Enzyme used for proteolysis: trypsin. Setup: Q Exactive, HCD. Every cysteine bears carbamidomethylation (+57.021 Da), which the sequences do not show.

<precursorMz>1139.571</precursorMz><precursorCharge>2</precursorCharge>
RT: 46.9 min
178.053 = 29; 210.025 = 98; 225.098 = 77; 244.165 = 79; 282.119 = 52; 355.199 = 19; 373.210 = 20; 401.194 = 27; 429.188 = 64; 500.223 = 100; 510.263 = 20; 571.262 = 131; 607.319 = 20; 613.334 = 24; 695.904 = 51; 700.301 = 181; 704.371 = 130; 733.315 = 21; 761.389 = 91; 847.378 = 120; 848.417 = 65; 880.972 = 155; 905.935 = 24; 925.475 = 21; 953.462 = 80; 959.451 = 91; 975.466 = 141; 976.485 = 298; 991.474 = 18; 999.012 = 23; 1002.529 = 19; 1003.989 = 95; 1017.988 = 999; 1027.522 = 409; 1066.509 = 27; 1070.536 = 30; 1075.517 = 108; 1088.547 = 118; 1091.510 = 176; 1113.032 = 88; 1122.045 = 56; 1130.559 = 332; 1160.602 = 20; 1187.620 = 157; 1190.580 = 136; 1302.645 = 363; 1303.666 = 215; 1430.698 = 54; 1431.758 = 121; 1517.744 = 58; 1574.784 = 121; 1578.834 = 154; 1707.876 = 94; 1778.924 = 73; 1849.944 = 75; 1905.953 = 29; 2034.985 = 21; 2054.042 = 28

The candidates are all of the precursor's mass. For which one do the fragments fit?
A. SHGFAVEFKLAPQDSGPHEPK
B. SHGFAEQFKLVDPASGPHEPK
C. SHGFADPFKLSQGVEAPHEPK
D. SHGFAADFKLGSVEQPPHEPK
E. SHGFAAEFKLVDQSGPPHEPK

E, namely SHGFAAEFKLVDQSGPPHEPK. For the b and y ions, the match counts are 21 for A, 19 for B, 19 for C, 23 for D and 39 for E.

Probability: 99%
Peak labels:
b2	225.10
y2	244.17
b3	282.12
y3-H2O	355.20
y3	373.21
a4	401.19
b4	429.19
b5	500.22
y4	510.26
b6	571.26
y5	607.32
b7	700.30
y6	704.37
y7	761.39
b8	847.38
y8	848.42
y17²⁺	925.48
b18²⁺	953.46
y9-NH3	959.45
b9	975.47
y9	976.49
y18²⁺	999.01
b19²⁺	1017.99
y19²⁺	1027.52
b20²⁺	1066.51
b10-H2O	1070.54
b10	1088.55
y10	1091.51
p-H2O²⁺	1130.56
b11	1187.62
y11	1190.58
b12	1302.65
y12	1303.67
b13	1430.70
y13	1431.76
b14	1517.74
b15	1574.78
y14	1578.83
y15	1707.88
y16	1778.92
y17	1849.94
b18	1905.95
b19	2034.99
y19	2054.04